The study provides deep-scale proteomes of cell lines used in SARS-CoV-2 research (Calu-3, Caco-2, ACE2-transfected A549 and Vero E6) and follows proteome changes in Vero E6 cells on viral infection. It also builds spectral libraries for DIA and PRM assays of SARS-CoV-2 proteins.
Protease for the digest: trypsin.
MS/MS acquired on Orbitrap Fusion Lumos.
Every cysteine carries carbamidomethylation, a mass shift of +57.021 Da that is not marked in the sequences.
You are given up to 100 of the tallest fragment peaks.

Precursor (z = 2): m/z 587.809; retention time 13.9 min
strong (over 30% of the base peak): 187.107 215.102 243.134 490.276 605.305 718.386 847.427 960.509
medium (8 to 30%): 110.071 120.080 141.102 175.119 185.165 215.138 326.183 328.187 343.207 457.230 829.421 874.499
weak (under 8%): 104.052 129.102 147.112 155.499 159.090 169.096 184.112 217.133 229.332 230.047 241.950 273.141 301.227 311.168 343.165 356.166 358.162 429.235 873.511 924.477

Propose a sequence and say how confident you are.
DVLEIDFPAR (confidence 99%)

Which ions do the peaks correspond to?
120.08 [imm(F)], 141.10 [internal PA-CO], 169.10 [internal PA], 175.12 [y1], 187.11 [a2], 215.10 [b2], 215.14 [internal LE-CO], 243.13 [internal LE], 326.18 [y3-NH3], 328.19 [b3], 343.21 [y3], 358.16 [internal EID], 429.24 [a4], 457.23 [b4], 490.28 [y4], 605.31 [y5], 718.39 [y6], 829.42 [y7-H2O], 847.43 [y7], 960.51 [y8]

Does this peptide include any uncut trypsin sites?
Missed cleavages: none.

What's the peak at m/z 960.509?
That peak, m/z 960.509, is y8: the last 8 residues (LEIDFPAR), charge 1+.

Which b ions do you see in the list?
b2, b3 and b4.

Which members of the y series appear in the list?
y1, y3, y4, y5, y6, y7 and y8.